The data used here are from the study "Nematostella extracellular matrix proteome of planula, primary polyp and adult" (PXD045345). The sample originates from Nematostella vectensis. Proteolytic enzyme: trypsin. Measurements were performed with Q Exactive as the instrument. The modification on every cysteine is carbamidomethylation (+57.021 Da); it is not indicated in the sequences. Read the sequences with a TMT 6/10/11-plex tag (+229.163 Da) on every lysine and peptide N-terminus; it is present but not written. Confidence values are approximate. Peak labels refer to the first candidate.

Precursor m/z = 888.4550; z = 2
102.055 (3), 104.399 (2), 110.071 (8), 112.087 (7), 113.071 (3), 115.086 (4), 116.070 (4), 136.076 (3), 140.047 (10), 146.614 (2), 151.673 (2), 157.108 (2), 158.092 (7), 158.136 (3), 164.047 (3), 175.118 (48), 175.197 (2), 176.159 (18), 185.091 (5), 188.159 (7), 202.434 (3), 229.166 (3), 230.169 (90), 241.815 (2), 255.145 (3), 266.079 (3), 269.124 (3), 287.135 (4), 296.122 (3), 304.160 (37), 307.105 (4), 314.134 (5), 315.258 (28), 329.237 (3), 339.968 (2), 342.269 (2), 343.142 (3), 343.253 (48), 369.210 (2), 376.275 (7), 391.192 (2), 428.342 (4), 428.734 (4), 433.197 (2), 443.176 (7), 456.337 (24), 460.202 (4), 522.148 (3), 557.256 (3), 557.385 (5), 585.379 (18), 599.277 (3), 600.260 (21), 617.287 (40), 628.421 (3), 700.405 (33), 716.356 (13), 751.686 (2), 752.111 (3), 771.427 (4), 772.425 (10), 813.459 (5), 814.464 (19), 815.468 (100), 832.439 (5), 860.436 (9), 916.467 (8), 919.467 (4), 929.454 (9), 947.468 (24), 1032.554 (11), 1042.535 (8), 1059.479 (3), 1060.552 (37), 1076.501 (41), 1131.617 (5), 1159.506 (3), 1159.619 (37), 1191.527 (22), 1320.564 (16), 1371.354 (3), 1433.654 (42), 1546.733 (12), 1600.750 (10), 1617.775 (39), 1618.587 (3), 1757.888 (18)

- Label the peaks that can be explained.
  102.055 [Imm-E], 112.087 [Imm-R-NH3], 157.108 [y1-H2O], 158.092 [y1-NH3], 175.118 [y1], 185.091 [internal-PS], 230.169 [tag ion], 287.135 [y2-NH3], 296.122 [internal-PSE-H2O], 304.160 [y2], 314.134 [internal-PSE], 315.258 [a1], 343.253 [b1], 428.342 [a2], 443.176 [internal-PSEE], 456.337 [b2], 557.385 [a3], 585.379 [b3], 599.277 [y5-H2O], 600.260 [y5-NH3], 617.287 [y5], 700.405 [b4], 716.356 [y6], 832.439 [a5], 860.436 [b5], 916.467 [y8], 919.467 [a6], 929.454 [b6-H2O], 947.468 [b6], 1032.554 [a7], 1042.535 [b7-H2O], 1059.479 [y9-NH3], 1060.552 [b7], 1076.501 [y9], 1131.617 [a8], 1159.619 [b8], 1191.527 [y10], 1320.564 [y11], 1433.654 [y12]

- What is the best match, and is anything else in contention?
  ILEDCSLVPSEER
Confidence: 99%

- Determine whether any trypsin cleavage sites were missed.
  None were missed.

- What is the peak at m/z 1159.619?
  At m/z 1159.619: b8, corresponding to the first 8 residues (ILEDCSLV), charge 1+.

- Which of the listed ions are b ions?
  b1, b2, b3, b4, b5, b6, b7 and b8.

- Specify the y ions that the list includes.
  y1, y2, y5, y6, y8, y9, y10, y11 and y12.